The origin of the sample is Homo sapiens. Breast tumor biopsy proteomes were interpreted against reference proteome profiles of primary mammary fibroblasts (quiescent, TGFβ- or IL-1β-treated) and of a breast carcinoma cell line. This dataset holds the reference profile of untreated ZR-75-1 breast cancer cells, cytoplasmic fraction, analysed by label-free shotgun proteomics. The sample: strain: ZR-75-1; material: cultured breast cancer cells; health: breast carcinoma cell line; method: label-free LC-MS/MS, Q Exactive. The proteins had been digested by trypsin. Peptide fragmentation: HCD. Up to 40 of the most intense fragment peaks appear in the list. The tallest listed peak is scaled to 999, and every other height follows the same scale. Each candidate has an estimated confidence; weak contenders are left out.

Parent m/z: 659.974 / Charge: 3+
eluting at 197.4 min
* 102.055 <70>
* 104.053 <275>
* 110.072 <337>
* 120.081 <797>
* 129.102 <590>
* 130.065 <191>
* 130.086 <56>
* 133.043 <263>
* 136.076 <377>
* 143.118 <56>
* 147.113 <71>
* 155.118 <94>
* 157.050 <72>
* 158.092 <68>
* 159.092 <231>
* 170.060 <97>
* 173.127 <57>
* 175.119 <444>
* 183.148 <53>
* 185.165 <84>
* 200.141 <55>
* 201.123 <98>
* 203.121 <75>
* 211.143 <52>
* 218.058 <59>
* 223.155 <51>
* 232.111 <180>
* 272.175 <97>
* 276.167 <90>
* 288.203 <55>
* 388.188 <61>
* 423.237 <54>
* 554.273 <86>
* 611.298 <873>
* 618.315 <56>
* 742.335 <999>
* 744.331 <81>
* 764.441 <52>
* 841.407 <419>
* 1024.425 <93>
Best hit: AAKFEEMC(cam)GLVMGMFTR
Estimated confidence: 99%
Chemical formula: C85H136N22O24S4 | Calculated monoisotopic mass: 1976.8981 Da | Intensity explained: 59% | Bonds covered: 8 of 16 | Protein match: Protein O-GlcNAcase (OGA, O60502) | Organism: Homo sapiens | Measured neutral mass: 1976.900 Da
What each peak is: y1 = 175.12; y2 = 276.17; y3 = 423.24; y4 = 554.27; y5 = 611.30; y6 = 742.34; y7 = 841.41; b9 = 1024.43; y1-NH3 = 158.09; internal AK = 200.14; internal C(cam)G = 218.06; imm. E = 102.06; imm. M = 104.05; imm. F = 120.08; imm. C(cam) = 133.04